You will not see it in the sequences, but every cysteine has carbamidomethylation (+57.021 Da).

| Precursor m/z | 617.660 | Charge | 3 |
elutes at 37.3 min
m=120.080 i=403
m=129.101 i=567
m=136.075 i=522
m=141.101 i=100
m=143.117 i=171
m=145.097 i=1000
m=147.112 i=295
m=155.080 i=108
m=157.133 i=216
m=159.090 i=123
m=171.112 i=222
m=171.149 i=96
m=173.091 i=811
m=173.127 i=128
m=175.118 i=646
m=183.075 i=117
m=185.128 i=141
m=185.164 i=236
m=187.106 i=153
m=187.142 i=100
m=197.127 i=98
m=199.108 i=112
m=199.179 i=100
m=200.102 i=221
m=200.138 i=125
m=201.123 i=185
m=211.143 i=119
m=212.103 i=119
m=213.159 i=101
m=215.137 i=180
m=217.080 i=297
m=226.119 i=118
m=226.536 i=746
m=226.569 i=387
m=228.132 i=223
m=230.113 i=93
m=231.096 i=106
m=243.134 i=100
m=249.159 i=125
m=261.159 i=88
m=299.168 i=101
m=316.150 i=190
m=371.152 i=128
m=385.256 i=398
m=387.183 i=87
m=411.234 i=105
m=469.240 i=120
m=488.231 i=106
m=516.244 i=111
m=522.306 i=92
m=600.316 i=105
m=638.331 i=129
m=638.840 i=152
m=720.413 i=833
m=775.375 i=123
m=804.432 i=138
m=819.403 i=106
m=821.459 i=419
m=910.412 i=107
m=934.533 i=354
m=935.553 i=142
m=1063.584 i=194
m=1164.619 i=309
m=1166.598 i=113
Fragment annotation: 145.097 = a2, 155.080 = b2-H2O, 173.091 = b2, 175.118 = y1, 299.168 = internal VAQ, 316.150 = internal TDV, 371.152 = b4-H2O, 385.256 = y3, 387.183 = internal ATDV, 411.234 = y7^2+, 488.231 = b5, 522.306 = y4, 638.331 = y11-NH3^2+, 720.413 = y6, 804.432 = y7-NH3, 821.459 = y7, 934.533 = y8, 1063.584 = y9, 1164.619 = y10
Putative IDs:
1) TATDVAQTELTPTHPIR, probability 0.99
Modified residues: none | Formula: C79H131N23O28 | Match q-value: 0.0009 | Residues the ladder does not order: T1-A2, T3-V5, A6-Q7, P12-T13, P15-I16

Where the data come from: Sample details: material: tomb wall material. The digestion used trypsin. Mass spectrometer Orbitrap Exploris 480, fragmentation HCD.